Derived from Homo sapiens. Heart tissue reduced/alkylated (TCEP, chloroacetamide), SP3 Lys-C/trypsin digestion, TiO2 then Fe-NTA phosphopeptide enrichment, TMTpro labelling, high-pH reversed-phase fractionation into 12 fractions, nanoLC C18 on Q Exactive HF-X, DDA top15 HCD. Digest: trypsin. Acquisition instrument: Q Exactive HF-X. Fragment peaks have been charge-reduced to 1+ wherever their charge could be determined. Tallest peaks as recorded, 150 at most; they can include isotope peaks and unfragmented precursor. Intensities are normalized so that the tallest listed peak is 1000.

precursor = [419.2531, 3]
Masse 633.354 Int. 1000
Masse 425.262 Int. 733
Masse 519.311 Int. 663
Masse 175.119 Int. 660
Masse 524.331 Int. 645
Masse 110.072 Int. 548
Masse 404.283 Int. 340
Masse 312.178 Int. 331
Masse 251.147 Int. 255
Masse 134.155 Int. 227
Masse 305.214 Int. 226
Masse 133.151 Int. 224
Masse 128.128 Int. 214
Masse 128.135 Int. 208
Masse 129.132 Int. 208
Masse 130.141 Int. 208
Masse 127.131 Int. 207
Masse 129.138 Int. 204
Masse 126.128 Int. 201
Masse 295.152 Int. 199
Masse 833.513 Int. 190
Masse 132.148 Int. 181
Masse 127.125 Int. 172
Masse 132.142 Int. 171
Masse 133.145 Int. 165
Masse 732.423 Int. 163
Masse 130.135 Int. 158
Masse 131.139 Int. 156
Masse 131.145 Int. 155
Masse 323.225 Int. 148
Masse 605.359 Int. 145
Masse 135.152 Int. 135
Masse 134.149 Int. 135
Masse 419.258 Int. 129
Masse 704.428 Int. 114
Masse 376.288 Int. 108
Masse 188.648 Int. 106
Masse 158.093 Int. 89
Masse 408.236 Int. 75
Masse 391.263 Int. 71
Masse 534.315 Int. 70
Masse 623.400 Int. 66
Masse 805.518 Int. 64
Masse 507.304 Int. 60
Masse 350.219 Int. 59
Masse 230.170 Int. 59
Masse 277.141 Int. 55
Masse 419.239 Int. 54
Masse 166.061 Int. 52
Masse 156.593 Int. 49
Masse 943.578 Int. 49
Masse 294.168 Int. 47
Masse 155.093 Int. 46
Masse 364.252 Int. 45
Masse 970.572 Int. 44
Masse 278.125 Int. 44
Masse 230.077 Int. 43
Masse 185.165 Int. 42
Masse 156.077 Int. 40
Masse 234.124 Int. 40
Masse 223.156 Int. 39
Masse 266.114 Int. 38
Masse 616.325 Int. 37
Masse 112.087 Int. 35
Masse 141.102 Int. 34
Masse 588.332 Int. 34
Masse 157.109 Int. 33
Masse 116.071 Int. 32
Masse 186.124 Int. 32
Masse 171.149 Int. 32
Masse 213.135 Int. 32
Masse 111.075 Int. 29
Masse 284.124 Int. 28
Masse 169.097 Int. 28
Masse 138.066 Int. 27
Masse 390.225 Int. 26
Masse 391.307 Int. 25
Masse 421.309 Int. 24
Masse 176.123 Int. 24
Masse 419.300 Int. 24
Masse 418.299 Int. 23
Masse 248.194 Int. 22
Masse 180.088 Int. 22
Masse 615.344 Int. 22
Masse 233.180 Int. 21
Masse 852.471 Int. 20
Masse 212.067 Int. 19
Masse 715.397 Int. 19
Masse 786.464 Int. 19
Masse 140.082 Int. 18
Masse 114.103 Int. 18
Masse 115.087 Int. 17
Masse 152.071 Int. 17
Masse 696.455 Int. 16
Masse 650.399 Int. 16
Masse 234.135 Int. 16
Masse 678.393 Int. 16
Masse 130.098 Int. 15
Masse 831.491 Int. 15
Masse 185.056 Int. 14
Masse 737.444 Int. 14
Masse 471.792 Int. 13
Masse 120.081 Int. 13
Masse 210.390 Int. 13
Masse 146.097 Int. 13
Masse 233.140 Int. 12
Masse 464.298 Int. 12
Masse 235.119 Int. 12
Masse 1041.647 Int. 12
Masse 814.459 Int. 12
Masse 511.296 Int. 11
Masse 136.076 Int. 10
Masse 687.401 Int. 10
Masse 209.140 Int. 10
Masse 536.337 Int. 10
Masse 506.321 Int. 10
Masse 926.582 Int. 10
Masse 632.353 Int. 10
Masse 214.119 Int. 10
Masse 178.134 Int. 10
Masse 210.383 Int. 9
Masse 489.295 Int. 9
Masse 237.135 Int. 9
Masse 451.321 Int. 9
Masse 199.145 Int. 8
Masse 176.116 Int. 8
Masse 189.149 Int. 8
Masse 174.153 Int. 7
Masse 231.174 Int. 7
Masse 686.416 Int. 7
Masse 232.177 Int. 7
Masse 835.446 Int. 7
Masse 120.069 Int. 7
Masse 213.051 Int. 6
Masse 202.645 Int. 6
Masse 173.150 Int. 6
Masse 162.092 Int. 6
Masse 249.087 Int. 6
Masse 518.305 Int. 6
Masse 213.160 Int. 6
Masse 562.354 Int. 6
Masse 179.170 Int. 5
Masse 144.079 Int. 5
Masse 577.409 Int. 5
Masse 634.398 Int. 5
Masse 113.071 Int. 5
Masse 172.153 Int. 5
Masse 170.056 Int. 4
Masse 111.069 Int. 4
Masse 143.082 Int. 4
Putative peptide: (+304.21)-VDNVVLHR (confidence 0.99)
Mods: a TMTpro tag on the N-terminus | Theoretical neutral mass: 1254.7369 Da | Precursor error: +0.4 ppm | Matched intensity: 80% | Cleavages seen: 7 of 7 | Protein match: Myotubularin-related protein 9 (MTMR9, Q96QG7) | Location: 12-19
Peaks accounted for: y1+ (175.119); y2+ (312.178); y2++ (156.593); y3+ (425.262); y3++ (213.135); y4+ (524.331); y5+ (623.400); y6+ (737.444); y7+ (852.471); b1+ (404.283); b2+ (519.311); b3+ (633.354); b4+ (732.423); b5+ (831.491); y1-H2O+ (157.109); y1-NH3+ (158.093); y2-H2O+ (294.168); y2-NH3+ (295.152); y3-NH3+ (408.236); y4-H2O+ (506.321); y4-NH3+ (507.304); y7-NH3+ (835.446); b3-H2O+ (615.344); b3-NH3+ (616.325); b4-NH3+ (715.397); b5-NH3+ (814.459); a1+ (376.288); a3+ (605.359); a4+ (704.428); int VV-CO (171.149); int VL-CO (185.165); int NV-CO (186.124); int VV (199.145); int VL (213.160); int NV (214.119); int DN (230.077); int VLH (350.219); imm. H (110.072); imm. R-NH3 (112.087); cleaved tag (305.214); tag reporter (126.128); tag reporter (127.125); tag reporter (127.131); tag reporter (128.128); tag reporter (128.135); tag reporter (129.132); tag reporter (129.138); tag reporter (130.135); tag reporter (130.141); tag reporter (131.139); tag reporter (131.145); tag reporter (132.142); tag reporter (132.148); tag reporter (133.145); tag reporter (133.151); tag reporter (134.149); tag reporter (134.155); tag reporter (135.152); imm. H M+1 (111.075); int VV-CO M+1 (172.153); y1+ M+1 (176.123)